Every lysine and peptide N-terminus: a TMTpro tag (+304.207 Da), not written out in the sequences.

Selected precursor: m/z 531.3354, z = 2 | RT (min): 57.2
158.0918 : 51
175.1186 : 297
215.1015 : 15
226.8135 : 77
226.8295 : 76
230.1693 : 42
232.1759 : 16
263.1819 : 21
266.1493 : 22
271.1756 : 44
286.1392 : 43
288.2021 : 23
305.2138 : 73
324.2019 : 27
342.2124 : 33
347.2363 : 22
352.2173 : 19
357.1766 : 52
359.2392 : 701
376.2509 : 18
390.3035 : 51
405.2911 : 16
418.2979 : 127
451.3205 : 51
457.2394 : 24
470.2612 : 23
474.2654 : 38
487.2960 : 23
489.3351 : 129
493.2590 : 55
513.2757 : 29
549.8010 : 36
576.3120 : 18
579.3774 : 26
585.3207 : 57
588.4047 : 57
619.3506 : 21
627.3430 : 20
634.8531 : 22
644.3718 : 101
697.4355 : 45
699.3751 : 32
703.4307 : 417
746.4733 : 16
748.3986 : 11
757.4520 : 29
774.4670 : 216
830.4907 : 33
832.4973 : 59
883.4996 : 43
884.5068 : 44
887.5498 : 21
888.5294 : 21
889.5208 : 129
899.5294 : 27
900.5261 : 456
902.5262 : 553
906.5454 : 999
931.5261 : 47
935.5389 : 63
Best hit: IAVDAIR (99%)
Monoisotopic mass: 1060.6565 Da; Explained intensity: 43%; Bonds covered: 6 of 6; Measured neutral mass: 1060.656 Da; Residues the ladder does not order: none
Peak identities: 175.1186: y1; 288.2021: y2; 359.2392: y3; 474.2654: y4; 644.3718: y6; 418.2979: b1; 489.3351: b2; 588.4047: b3; 703.4307: b4; 774.4670: b5; 887.5498: b6; 158.0918: y1-NH3; 271.1756: y2-NH3; 342.2124: y3-NH3; 457.2394: y4-NH3; 627.3430: y6-NH3; 390.3035: a1; 746.4733: a5; 215.1015: internal VD; 286.1392: internal AVD; 357.1766: internal AVDA; 305.2138: whole tag

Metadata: Proteolysis was carried out with trypsin. Instrument | Orbitrap Fusion Lumos.